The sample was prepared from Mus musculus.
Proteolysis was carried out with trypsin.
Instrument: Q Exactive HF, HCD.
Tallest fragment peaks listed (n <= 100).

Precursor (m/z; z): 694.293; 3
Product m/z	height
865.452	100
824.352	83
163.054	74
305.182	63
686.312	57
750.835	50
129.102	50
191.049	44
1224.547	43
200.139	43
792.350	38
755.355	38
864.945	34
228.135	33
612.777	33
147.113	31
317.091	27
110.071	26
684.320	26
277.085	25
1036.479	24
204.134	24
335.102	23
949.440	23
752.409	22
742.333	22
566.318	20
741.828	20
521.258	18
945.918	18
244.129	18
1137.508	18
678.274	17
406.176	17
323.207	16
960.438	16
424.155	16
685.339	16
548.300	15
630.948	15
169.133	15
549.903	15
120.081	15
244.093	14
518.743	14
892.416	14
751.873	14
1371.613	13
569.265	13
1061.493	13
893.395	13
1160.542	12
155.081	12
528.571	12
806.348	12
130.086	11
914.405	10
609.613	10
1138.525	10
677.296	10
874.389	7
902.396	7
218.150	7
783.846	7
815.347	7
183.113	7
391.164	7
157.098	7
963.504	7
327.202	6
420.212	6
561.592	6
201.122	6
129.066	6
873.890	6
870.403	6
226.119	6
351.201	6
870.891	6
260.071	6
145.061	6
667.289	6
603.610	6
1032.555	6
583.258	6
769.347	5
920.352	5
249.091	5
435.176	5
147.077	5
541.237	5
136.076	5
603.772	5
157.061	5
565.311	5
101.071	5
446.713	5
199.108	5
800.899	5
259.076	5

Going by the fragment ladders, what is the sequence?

Precursor at m/z 694.293 and 3+, hence neutral mass 2079.857 Da.

Stepping through the y ions from the C-terminus, beginning from water plus a proton (19.018):
y1 147.113: +128.095 = K
y2 204.134: +57.021 = G
y3 305.182: +101.048 = T
y4 420.212: +115.030 = D
y5 521.258: +101.046 = T
y6 684.320: +163.062 = Y
y7 755.355: +71.035 = A
y8 892.416: +137.061 = H
y9 949.440: +57.024 = G
y10 1036.479: +87.039 = S
y11 1137.508: +101.029 = T
y12 1224.547: +87.039 = S
y13 1371.613: +147.066 = F
How far from the last y ion to MH+? 709.25 = an unassigned stretch

The b series is read from the N-terminus and starts from a proton (1.007):
b2 191.049: +190.042 = a mass that would fit C + S
b4 335.102: +144.053 = a mass that would fit G + S

From b 335.102, y 1371.613 and the neutral mass: 375.16 = an unassigned stretch

Putting the steps together: (190.042 Da)(144.053 Da)(375.16 Da)FSTSGHAYTDTGK. This is not a full sequence.

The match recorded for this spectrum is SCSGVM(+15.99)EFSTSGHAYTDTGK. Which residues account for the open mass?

Gap 190.042 -> SC (190.041)
Gap 144.053 -> SG (144.053)
Gap 375.16 -> VM(+15.99)E (375.146)
The whole peptide comes to 2079.851 Da, against 2079.857 measured.

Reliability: 0.99
Ion assignments: {"Imm-H": 110.071, "Imm-F": 120.081, "y1-H2O": 129.102, "y1-NH3": 130.086, "Imm-Y": 136.076, "int. SG": 145.061, "y1": 147.113, "int. GV": 157.098, "a2": 163.054, "b2": 191.049, "y2": 204.134, "int. SGV-H2O": 226.119, "int. SGV": 244.129, "int. M(+15.99)E-CO": 249.091, "int. M(+15.99)E-H2O": 259.076, "b3-H2O": 260.071, "int. M(+15.99)E": 277.085, "y3": 305.182, "b4-H2O": 317.091, "b4": 335.102, "int. SGVM(+15.99)": 391.164, "y4": 420.212, "int. M(+15.99)EF": 424.155, "y8++": 446.713, "y10++": 518.743, "y5": 521.258, "y11++": 569.265, "y12-H2O++": 603.772, "y12++": 612.777, "y18+++": 630.948, "y6-NH3": 667.289, "y13-H2O++": 677.296, "y6": 684.320, "y13++": 686.312, "y14-H2O++": 741.828, "y14-NH3++": 742.333, "y14++": 750.835, "y7": 755.355, "y15-CH4SO++": 792.350, "y15-H2O++": 815.347, "y15++": 824.352, "y17-CH4SO++": 870.403, "y16++": 873.890, "y16++ M+1": 874.389, "y8": 892.416, "y17-H2O++": 893.395, "y17++": 902.396, "y18++": 945.918, "y9": 949.440, "y10": 1036.479, "y11": 1137.508, "y12": 1224.547, "y13": 1371.613}